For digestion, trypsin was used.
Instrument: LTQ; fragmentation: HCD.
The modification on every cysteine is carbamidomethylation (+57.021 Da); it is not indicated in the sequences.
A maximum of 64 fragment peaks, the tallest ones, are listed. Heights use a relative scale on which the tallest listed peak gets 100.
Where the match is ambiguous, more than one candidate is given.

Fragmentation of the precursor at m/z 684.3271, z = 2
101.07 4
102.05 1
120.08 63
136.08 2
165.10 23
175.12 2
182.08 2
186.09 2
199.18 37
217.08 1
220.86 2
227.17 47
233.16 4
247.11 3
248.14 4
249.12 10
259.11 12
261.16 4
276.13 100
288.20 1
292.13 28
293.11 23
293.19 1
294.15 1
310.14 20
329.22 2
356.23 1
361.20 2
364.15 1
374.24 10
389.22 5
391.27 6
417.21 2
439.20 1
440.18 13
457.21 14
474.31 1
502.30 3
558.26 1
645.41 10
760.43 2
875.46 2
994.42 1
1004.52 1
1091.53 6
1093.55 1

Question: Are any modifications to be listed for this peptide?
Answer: None.

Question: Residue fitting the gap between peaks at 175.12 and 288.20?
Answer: Gap 113.08: leucine or isoleucine (L/I), residue mass 113.08.

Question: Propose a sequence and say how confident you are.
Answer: FESEDDPLFLR, 0.99

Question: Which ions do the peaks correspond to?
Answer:
102.05  E immonium
120.08  F immonium
175.12  y1
249.12  a2
259.11  b2-H2O
288.20  y2
364.15  b3
374.24  internal LFL
645.41  y5
760.43  y6
875.46  y7
1091.53  y9

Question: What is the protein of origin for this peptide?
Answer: Trans-cinnamate 4-monooxygenase (CYP73A5, P92994), residues 195 to 205; number of other genes with the same peptide: 3.

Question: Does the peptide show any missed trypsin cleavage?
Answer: None present.

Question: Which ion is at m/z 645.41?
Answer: What appears at m/z 645.41 is y5, namely the last 5 residues (PLFLR), charge 1+.